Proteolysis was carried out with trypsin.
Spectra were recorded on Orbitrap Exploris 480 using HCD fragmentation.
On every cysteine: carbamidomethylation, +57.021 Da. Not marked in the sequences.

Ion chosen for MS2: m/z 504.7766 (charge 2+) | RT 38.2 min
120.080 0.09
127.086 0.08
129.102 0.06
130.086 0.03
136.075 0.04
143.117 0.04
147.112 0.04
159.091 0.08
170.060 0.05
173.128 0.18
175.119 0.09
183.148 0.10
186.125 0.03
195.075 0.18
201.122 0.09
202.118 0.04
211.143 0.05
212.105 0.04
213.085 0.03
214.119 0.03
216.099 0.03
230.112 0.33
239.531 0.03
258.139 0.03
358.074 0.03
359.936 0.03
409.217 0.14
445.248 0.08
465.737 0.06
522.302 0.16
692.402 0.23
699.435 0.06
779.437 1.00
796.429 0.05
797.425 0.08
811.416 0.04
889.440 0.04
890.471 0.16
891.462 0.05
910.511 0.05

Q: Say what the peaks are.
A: [(175.12, "y1 +R"), (409.22, "y3 +SF"), (522.30, "y4 +L"), (692.40, "y6 +GL"), (779.44, "y7 +S"), (230.11, "b2 +TQ"), (890.47, "y8-NH3"), (445.25, "y8-H2O++"), (212.11, "b2-H2O"), (213.09, "b2-NH3"), (202.12, "a2"), (173.13, "internal LS-CO"), (201.12, "internal LS"), (216.10, "internal QS"), (120.08, "F immonium")]

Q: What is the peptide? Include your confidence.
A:
#1 TQSGLLSFR (0.98)

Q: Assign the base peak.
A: The peak at m/z 779.437 comes from y7, that is, the last 7 residues (SGLLSFR), charge 1+.

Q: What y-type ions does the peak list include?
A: y1, y3, y4, y6 and y7.